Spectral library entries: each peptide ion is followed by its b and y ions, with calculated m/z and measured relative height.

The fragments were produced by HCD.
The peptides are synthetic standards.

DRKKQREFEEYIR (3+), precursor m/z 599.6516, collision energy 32
[175.119,100] (y1)
[272.135,9] (b2)
[406.746,18] (b6(2+))
[451.266,27] (y3)
[471.267,9] (b7(2+))
[580.309,36] (y4)
[609.323,18] (b9(2+))
[635.315,9] (y9(2+))
[673.844,55] (b10(2+))
[699.362,27] (y10(2+))
[709.352,18] (y5)
[755.376,64] (b11(2+))
[763.410,64] (y11(2+))
[811.918,36] (b12(2+))
[856.420,18] (y6)
[985.463,18] (y7)

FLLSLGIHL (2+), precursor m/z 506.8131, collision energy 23
[132.102,2] (y1)
[261.160,66] (b2)
[269.161,9] (y2)
[374.244,8] (b3)
[376.737,3] (y7(2+))
[439.266,11] (y4)
[461.276,4] (b4)
[552.350,10] (y5)
[639.382,38] (y6)
[752.466,100] (y7)
[865.551,9] (y8)

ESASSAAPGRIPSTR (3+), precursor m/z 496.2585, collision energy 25
[217.082,5] (b2)
[230.629,1] (y4(2+))
[288.119,2] (b3)
[393.733,2] (y7(2+))
[442.259,73] (y8(2+))
[460.251,7] (y4)
[477.778,69] (y9(2+))
[513.296,91] (y10(2+))
[556.812,100] (y11(2+))
[600.328,79] (y12(2+))
[635.847,50] (y13(2+))
[679.363,11] (y14(2+))

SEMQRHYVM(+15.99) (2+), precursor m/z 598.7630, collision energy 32
[166.053,59] (y1)
[217.082,39] (b2)
[265.122,36] (y2)
[385.174,52] (b6(2+))
[428.185,10] (y3)
[466.706,100] (b7(2+))
[490.726,23] (y7(2+))
[516.240,54] (b8(2+))
[565.244,8] (y4)
[632.282,30] (b5)
[721.345,14] (y5)
[769.341,96] (b6)
[849.404,14] (y6)
[932.404,42] (b7)
[980.444,17] (y7)
[1031.473,12] (b8)

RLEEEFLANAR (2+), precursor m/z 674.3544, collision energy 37
[175.119,100] (y1)
[246.156,16] (y2)
[270.192,11] (b2)
[360.199,11] (y3)
[399.235,21] (b3)
[431.236,21] (y4)
[528.278,21] (b4)
[544.320,16] (y5)
[657.320,84] (b5)
[691.389,42] (y6)
[804.389,79] (b6)
[820.431,32] (y7)
[917.473,42] (b7)
[949.474,37] (y8)
[988.510,37] (b8)
[1078.516,42] (y9)
[1102.553,26] (b9)
[1173.590,11] (b10)
[1191.600,42] (y10)

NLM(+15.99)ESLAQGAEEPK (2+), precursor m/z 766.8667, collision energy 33
[147.113,12] (y1)
[228.134,39] (b2)
[244.166,100] (y2)
[373.208,15] (y3)
[375.170,49] (b3)
[502.251,18] (y4)
[504.212,10] (b4)
[573.288,8] (y5)
[591.244,9] (b5)
[630.309,68] (y6)
[653.303,7] (y12(2+))
[704.328,4] (b6)
[709.845,2] (y13(2+))
[758.368,39] (y7)
[775.365,5] (b7)
[829.405,89] (y8)
[942.489,40] (y9)
[1029.521,62] (y10)
[1158.564,56] (y11)
[1305.599,20] (y12)

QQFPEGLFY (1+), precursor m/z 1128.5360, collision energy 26
[257.124,6] (b2)
[329.150,3] (y2)
[404.193,9] (b3)
[499.255,1] (y4)
[630.288,3] (b5)
[687.310,3] (b6)
[725.350,100] (y6)
[800.394,24] (b7)
[872.419,39] (y7)
[947.462,17] (b8)